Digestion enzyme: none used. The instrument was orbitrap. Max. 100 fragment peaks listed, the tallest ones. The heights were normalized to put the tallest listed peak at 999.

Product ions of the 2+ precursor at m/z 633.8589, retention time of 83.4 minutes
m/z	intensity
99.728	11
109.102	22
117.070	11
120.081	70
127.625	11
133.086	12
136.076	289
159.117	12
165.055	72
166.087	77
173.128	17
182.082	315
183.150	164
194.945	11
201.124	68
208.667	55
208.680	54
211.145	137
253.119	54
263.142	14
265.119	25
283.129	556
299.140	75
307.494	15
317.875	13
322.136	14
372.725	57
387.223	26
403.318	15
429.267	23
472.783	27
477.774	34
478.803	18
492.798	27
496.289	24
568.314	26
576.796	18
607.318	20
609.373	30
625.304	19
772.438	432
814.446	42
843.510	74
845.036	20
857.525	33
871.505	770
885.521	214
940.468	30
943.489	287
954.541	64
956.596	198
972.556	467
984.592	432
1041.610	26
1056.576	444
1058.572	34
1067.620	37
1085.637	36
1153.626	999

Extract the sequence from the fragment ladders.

Precursor m/z 633.8589, charge 2+, neutral mass 1265.703 Da.

The y series is read from the C-terminus and starts from water plus a proton (19.018):
y1 182.082: +163.064 = Y
y2 283.129: +101.047 = T
y? 814.446: +531.317 = a gap, not read here
y? 943.489: +129.043 = E
y? 1056.576: +113.087 = L/I
y? 1153.626: +97.050 = P
What is left from the last y ion to MH+: 113.08 = L/I

Reading the b ions from the N-terminus, with a proton (1.007) as the start:
b2 211.145: +210.138 = a gap that could be L/I + P
b? 609.373: +398.228 = a gap, not read here
b? 885.521: +276.148 = a gap that could be L/I + Y
b? 984.592: +99.071 = V
b? 1085.637: +101.045 = T
Step from the final b ion to the whole peptide (MH+ - H2O): 163.06 = Y

Between the cleavages of b 609.373 and y 814.446, by the precursor mass: 156.10 = R

Reading, N- to C-terminus: LPLER[276.148]VTY (unresolved stretches are given as masses). Read L as L or I.

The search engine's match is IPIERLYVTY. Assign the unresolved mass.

276.148 Da is LY, whose residues add up to 276.147.
The whole peptide comes to 1265.702 Da, against 1265.703 measured.

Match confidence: confident
Marked peaks: 182.082 -> y1; 283.129 -> y2; 814.446 -> y6; 943.489 -> y7; 1056.576 -> y8; 1153.626 -> y9; 211.145 -> b2; 609.373 -> b5; 885.521 -> b7; 984.592 -> b8; 492.798 -> b8^2+; 1085.637 -> b9; 265.119 -> y2-H2O; 568.314 -> y9-H2O^2+; 1067.620 -> b9-H2O; 183.150 -> a2; 857.525 -> a7; 956.596 -> a8; 173.128 -> int. VT-CO; 201.124 -> int. VT; 496.289 -> int. PIER; 772.438 -> int. PIERLY; 136.076 -> Y immonium